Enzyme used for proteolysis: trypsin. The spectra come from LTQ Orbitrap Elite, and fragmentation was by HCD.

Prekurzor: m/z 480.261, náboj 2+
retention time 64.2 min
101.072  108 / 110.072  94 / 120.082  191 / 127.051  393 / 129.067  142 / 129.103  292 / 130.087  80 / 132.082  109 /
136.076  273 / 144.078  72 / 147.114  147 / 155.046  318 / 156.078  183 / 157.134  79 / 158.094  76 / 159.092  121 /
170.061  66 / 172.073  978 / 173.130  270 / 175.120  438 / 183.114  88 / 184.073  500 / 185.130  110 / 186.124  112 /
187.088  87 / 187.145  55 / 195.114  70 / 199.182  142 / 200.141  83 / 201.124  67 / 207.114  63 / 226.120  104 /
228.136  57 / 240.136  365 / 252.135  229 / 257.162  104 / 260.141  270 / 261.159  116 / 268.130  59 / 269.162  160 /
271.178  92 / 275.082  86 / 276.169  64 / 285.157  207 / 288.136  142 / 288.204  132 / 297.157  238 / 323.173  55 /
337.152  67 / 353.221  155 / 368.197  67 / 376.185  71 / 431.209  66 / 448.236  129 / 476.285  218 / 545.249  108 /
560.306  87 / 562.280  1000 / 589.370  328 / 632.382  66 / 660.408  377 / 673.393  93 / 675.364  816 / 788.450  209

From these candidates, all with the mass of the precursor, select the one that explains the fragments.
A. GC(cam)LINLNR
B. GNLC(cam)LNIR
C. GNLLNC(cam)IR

GNLLNC(cam)IR, listed as C.

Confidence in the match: firm, 99%
Peak identities:
a2+ 144.08
b2-NH3+ 155.05
y1-NH3+ 158.09
b2+ 172.07
y1+ 175.12
a3+ 257.16
b3-NH3+ 268.13
y2-NH3+ 271.18
b3+ 285.16
y2+ 288.20
y3-NH3+ 431.21
y3+ 448.24
y4-NH3+ 545.25
y4+ 562.28
y5+ 675.36
y6+ 788.45